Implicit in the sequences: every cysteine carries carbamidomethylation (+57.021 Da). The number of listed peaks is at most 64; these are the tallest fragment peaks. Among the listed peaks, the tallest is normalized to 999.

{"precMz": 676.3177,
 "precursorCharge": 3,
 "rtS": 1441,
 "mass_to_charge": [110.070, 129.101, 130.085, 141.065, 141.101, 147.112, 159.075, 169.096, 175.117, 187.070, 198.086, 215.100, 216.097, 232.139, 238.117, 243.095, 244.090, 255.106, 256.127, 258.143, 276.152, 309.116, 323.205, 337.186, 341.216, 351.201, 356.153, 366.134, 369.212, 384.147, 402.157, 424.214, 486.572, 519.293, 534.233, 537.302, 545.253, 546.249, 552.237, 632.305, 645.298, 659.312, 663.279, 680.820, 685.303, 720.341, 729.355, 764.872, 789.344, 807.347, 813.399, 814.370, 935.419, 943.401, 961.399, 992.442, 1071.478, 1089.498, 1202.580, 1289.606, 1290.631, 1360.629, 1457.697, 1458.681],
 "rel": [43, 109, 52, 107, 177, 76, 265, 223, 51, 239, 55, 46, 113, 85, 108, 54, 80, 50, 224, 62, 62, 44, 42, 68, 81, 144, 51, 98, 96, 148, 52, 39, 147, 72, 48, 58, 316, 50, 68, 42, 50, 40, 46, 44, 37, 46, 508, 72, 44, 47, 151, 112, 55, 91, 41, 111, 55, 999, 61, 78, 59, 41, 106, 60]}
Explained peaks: [(147.112, "y1 +K"), (276.152, "y2 +E"), (534.233, "y4 +EE"), (663.279, "y5 +E"), (935.419, "y8 +GSK"), (992.442, "y9 +G"), (1089.498, "y10 +P"), (545.253, "y10++"), (1202.580, "y11 +L"), (1289.606, "y12 +S"), (645.298, "y12++"), (1360.629, "y13 +A"), (680.820, "y13++"), (1457.697, "y14 +P"), (729.355, "y14++"), (764.872, "y15++ +A"), (813.399, "y16++ +P"), (187.070, "b2 +GE"), (244.090, "b3 +G"), (402.157, "b5 +GT"), (129.101, "y1-H2O"), (130.085, "y1-NH3"), (258.143, "y2-H2O"), (1071.478, "y10-H2O"), (720.341, "y14-H2O++"), (384.147, "b5-H2O"), (552.237, "b7-H2O"), (807.347, "b10-H2O"), (159.075, "a2"), (216.097, "a3"), (141.101, "int. PA-CO"), (169.096, "int. PA"), (238.117, "int. GTP-H2O"), (256.127, "int. GTP"), (337.186, "int. PAPA"), (369.212, "int. PASL"), (424.214, "int. PAPAS"), (537.302, "int. PAPASL")]
Best hit: GEGGTPAPASLPGGSKEEEEK 0.99
Mods: none | Elemental formula: C84H135N23O35 | Intensity explained: 75% | Cleavages seen: 15 of 20 | Protein's organism: Homo sapiens | Measured neutral mass: 2025.931 Da

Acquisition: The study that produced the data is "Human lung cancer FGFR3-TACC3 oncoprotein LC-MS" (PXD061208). Organism(s): Homo sapiens. Sample conditions: strain: A549; material: cell lysate immunoprecipitate; extract: anti-FLAG immunoprecipitation. Cleaved with trypsin. Instrument: Orbitrap Exploris 480 (fragmentation by HCD).